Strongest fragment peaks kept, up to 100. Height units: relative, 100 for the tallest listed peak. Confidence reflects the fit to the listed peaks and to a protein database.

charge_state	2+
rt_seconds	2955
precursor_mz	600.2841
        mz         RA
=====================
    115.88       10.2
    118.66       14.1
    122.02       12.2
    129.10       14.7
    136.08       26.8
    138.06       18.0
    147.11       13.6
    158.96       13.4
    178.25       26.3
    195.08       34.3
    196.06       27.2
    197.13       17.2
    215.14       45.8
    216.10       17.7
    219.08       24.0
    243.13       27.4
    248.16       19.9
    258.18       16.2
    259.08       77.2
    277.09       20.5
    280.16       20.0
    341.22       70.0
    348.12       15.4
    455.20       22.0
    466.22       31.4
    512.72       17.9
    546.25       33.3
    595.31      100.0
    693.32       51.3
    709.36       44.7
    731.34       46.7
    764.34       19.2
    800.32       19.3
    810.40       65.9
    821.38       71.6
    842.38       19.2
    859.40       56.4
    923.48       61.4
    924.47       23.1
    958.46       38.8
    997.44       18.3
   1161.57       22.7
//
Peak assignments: 129.10 is y1-H2O; 136.08 is imm Y; 147.11 is y1; 248.16 is y2; 259.08 is b2-H2O; 277.09 is b2; 595.31 is y5; 709.36 is y6; 810.40 is y7; 923.48 is y8
Peptide call: EM(ox)LTNPSYTK, confident
Mods: oxidation on M2
Molecular formula: C51H82N12O19S
Calculated mass: 1198.5540 Da
Precursor mass error: -0.3 ppm
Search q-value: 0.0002
From protein: Putative UDP-glucuronosyltransferase ugt-47 (ugt-47, Q21706)
Location: 435-444
Observed mass: 1198.554 Da
Order not fixed by the main ion series: E1-M2, P6-Y8

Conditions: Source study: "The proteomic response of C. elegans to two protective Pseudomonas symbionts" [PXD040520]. Sampled organism(s): Caenorhabditis elegans. Sample conditions: material: whole body; genotype: wild type; treatment: Pseudomonas lurida MYb11; time: 12 h post L4 (young adult); medium: peptone-free medium plates. Enzymatic digestion was performed using trypsin. Instrument: Orbitrap Fusion Lumos (fragmentation by HCD).